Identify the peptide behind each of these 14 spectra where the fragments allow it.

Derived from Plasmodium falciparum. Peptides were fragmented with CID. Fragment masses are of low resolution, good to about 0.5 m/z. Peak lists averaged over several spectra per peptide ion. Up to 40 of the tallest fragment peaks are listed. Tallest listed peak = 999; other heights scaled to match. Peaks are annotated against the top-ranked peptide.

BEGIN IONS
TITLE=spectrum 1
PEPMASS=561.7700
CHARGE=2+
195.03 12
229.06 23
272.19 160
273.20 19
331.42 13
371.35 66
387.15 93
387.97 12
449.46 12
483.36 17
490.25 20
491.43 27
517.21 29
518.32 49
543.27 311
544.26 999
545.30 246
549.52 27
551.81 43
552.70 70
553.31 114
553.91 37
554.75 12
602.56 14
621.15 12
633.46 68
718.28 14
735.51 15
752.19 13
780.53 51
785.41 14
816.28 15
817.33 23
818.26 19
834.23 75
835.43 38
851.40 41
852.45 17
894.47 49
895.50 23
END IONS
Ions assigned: 272.19 -> y2 +PR, 371.35 -> y3 +V, 518.32 -> y4 +F, 633.46 -> y5 +D, 780.53 -> y6 +F, 894.47 -> y7 +N, 229.06 -> b2 +NN, 490.25 -> b4 +NF, 851.40 -> b7 +DFV, 552.70 -> precursor-H2O(2+), 852.45 -> b7 iso1, 895.50 -> y7 iso1
Best match: NNNFDFVPR 99%

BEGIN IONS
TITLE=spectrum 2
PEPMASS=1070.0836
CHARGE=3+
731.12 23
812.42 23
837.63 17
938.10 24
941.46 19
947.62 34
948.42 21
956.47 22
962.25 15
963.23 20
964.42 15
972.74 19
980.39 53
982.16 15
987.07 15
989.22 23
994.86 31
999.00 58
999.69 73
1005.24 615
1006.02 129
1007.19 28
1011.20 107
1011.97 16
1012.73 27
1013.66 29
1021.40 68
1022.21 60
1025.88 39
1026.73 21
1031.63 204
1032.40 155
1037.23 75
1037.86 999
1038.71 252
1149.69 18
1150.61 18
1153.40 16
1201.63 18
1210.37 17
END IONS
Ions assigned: 812.42 -> b7, 731.12 -> y13-H3PO4(2+), 1037.86 -> precursor-H3PO4(3+)
Best match: GDEEEHDEKS[+79.9663]LGEDNKS[+79.9663]VKDDESEAEK 40%; GDEEEHDEKS[+79.9663]LGEDNKSVKDDES[+79.9663]EAEK 40%; GDEEEHDEKSLGEDNKS[+79.9663]VKDDES[+79.9663]EAEK 10%
Localization is not certain.

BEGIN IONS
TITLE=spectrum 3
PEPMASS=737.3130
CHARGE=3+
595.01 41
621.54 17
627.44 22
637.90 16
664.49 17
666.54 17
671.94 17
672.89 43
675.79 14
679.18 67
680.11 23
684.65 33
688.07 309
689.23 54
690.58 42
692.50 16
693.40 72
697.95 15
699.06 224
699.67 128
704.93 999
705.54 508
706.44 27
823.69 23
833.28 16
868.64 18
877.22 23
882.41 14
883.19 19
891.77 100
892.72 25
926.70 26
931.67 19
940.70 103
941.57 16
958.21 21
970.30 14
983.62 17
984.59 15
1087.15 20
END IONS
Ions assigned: 823.69 -> y14(2+), 940.70 -> y16(2+) +PH, 627.44 -> y16(3+), 877.22 -> b16-H3PO4(2+), 926.70 -> b17-H3PO4(2+), 699.67 -> y12-H2O(2+) or y12-NH3(2+), 891.77 -> y15(2+) or y16-H3PO4(2+), 704.93 -> precursor-H3PO4(3+)
Best match: SNEPHTETNS[+79.9663]SIDKDDVNK 30%; SNEPHTETNSS[+79.9663]IDKDDVNK 30%; SNEPHTET[+79.9663]NSSIDKDDVNK 15%; SNEPHT[+79.9663]ETNSSIDKDDVNK 15%
Localization is not certain.

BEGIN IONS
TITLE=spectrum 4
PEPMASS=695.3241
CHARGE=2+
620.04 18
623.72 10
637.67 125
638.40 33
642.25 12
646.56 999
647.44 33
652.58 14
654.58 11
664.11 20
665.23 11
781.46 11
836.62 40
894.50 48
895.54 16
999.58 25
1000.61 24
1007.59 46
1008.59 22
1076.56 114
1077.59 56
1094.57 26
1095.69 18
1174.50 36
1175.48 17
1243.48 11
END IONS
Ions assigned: 894.50 -> y7, 1007.59 -> y8 +L, 1094.57 -> y9 +S, 1076.56 -> y9-H2O, 999.58 -> b8-NH3, 646.56 -> precursor-H3PO4(2+), 895.54 -> y7 iso1, 1008.59 -> y8 iso1, 1095.69 -> y9 iso1
Best match: S[+79.9663]KSLNENYNIK 55%; SKS[+79.9663]LNENYNIK 35%
Localization is not certain.

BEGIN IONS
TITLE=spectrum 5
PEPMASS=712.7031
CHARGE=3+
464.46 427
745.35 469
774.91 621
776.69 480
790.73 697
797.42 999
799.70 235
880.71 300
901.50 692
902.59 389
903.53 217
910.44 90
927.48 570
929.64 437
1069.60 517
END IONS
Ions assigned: 745.35 -> y6, 774.91 -> y13(2+), 901.50 -> b8, 927.48 -> y8-H3PO4, 464.46 -> y8-H3PO4(2+), 790.73 -> y14-H3PO4(2+), 797.42 -> b7-NH3, 929.64 -> b16-H2O(2+), 902.59 -> b8 iso1
Best match: TDKNEIISPLLS[+79.9663]KENINK 65%; TDKNEIIS[+79.9663]PLLSKENINK 25%
Localization is not certain.

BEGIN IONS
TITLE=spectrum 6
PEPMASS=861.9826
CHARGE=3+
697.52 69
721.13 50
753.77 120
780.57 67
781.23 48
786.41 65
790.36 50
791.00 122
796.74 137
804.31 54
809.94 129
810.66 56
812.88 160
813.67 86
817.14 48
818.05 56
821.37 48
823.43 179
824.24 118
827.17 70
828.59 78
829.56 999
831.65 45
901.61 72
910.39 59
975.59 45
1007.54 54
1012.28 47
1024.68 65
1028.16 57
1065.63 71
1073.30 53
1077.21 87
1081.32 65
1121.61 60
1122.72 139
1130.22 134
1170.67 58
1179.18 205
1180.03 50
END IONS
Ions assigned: 1122.72 -> y19(2+), 1179.18 -> y20(2+) +L, 1130.22 -> y20-H3PO4(2+), 829.56 -> precursor-H3PO4(3+)
Best match: NILNDDGSS[+79.9663]DGNDTDVHS[+79.9663]MFDR 25%; NILNDDGS[+79.9663]SDGNDTDVHS[+79.9663]MFDR 25%; NILNDDGS[+79.9663]S[+79.9663]DGNDTDVHSMFDR 15%; NILNDDGSSDGNDT[+79.9663]DVHS[+79.9663]MFDR 10%
Localization is not certain.

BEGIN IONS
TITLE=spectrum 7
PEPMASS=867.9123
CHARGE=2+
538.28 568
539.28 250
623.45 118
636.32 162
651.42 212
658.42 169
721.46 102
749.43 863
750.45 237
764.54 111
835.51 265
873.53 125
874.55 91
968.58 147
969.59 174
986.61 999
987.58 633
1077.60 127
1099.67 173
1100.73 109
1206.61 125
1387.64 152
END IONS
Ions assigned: 658.42 -> y5, 873.53 -> y7 +NT, 986.61 -> y8 +I, 1099.67 -> y9 +I, 636.32 -> b5, 749.43 -> b6 +I, 1077.60 -> b9 +INT, 1387.64 -> b11 +FY, 968.58 -> y8-H2O, 969.59 -> y8-NH3, 538.28 -> b5-H3PO4, 651.42 -> b6-H3PO4, 764.54 -> b7-H3PO4, 1206.61 -> b10-H2O, 721.46 -> a6, 539.28 -> b5-H3PO4 iso1, 750.45 -> b6 iso1, 987.58 -> y8 iso1, 1100.73 -> y9 iso1
Best match: Q[-17.0265]LMS[+79.9663]LIINTFYSNK 90%

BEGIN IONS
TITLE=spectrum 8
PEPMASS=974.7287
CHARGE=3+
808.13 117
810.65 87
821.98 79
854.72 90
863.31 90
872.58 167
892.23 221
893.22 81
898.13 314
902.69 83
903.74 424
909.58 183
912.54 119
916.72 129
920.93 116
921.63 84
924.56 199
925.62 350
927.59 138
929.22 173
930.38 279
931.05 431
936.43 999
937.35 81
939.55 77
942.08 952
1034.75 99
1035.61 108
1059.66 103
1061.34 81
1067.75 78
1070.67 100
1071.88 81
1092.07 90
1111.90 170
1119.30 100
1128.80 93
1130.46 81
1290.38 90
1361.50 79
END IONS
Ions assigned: 1130.46 -> y9, 921.63 -> y15(2+), 1035.61 -> y17(2+) +DI, 1119.30 -> y18(2+) +S[+79.9663], 1128.80 -> b19(2+), 808.13 -> y14-H3PO4(2+), 872.58 -> y15-H3PO4(2+), 929.22 -> y16-H3PO4(2+), 942.08 -> precursor-H3PO4(3+)
Best match: INENNTS[+79.9663]DIES[+79.9663]DNGEVEVHEIYNK 45%; INENNT[+79.9663]SDIES[+79.9663]DNGEVEVHEIYNK 35%
Localization is not certain.

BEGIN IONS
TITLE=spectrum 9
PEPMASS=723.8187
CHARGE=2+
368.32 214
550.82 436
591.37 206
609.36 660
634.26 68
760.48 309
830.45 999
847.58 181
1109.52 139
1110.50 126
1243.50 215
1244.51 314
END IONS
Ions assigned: 609.36 -> y5, 1109.52 -> y9, 1243.50 -> b10, 591.37 -> y5-H2O, 634.26 -> b5-H2O
Best match: YSSFS[+79.9663]SVNKYGK 40%; YS[+79.9663]SFSSVNKYGK 15%; YSS[+79.9663]FSSVNKYGK 10%; YSSFSS[+79.9663]VNKYGK 10%
Localization is not certain.

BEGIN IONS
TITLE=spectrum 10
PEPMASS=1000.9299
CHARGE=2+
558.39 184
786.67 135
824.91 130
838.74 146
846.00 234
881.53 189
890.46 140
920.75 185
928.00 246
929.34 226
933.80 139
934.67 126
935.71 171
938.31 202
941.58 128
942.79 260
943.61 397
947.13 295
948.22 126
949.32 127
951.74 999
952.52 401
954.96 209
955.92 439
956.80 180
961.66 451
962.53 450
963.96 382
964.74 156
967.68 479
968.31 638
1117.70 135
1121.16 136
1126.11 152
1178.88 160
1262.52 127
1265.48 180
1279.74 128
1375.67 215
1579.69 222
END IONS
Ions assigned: 558.39 -> y5, 786.67 -> y7 +DI, 1117.70 -> y10 +DDT, 846.00 -> y14(2+), 951.74 -> precursor-H3PO4(2+)
Best match: FYYNT[+79.9663]DDDTDIINAIK 65%; FYYNTDDDT[+79.9663]DIINAIK 20%
Localization is not certain.

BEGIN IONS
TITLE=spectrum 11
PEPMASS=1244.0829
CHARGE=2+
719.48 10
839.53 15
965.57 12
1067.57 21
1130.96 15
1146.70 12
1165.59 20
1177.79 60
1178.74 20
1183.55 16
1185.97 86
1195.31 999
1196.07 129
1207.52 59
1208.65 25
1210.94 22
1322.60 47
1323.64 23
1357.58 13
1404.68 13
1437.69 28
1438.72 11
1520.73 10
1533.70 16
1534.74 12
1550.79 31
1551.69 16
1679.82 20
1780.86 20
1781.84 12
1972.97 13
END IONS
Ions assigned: 965.57 -> y8, 1207.52 -> y10 +NQ, 1322.60 -> y11 +D, 1437.69 -> y12 +D, 1550.79 -> y13 +L, 1165.59 -> b10, 839.53 -> b8-H3PO4, 1067.57 -> b10-H3PO4, 1972.97 -> b17-H3PO4, 1195.31 -> precursor-H3PO4(2+), 1208.65 -> y10 iso1, 1323.64 -> y11 iso1, 1438.72 -> y12 iso1, 1551.69 -> y13 iso1
Best match: KLNAS[+79.9663]LTELDDNQC[+57.0215]QFLGVNK 85%; KLNASLT[+79.9663]ELDDNQC[+57.0215]QFLGVNK 5%
Localization is not certain.

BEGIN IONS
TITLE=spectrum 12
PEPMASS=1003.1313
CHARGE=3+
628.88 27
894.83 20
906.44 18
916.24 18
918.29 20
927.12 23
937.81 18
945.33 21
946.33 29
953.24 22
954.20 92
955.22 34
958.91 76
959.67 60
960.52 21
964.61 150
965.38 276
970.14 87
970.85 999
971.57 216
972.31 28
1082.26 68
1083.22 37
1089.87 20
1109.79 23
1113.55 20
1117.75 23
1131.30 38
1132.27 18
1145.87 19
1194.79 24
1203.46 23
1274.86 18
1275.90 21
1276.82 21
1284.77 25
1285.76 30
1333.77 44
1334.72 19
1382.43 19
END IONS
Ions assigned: 628.88 -> y11(2+), 1131.30 -> y20(2+), 1333.77 -> y23(2+) +YNK, 965.38 -> y25(3+) +NI, 945.33 -> b8, 1284.77 -> y23-H3PO4(2+), 1117.75 -> b20-H3PO4(2+), 970.85 -> precursor-H3PO4(3+)
Best match: NNIYNKPTSLTYINDNKNGS[+79.9663]NEATNK 55%; NNIYNKPTSLTYINDNKNGSNEAT[+79.9663]NK 15%; NNIYNKPTS[+79.9663]LTYINDNKNGSNEATNK 10%
Localization is not certain.

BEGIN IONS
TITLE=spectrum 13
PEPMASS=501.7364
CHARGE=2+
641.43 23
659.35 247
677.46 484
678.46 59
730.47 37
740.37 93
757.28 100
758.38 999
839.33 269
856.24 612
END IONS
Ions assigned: 677.46 -> y6, 757.28 -> b7, 856.24 -> b8 +V, 659.35 -> b7-H3PO4, 740.37 -> b7-NH3, 758.38 -> b8-H3PO4, 839.33 -> b8-NH3, 678.46 -> y6 iso1
Best match: S[+79.9663]GTGNIFVK 85%

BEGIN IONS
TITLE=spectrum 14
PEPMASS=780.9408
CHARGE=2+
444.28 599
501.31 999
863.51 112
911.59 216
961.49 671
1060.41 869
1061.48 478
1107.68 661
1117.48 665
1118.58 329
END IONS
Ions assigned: 444.28 -> y4, 501.31 -> y5 +G, 911.59 -> y9, 1107.68 -> y11 +PV, 961.49 -> b9, 1117.48 -> b11 +VG, 1118.58 -> b11 iso1
Best match: E[-18.0106]QITPVVLVVGDPGR 90%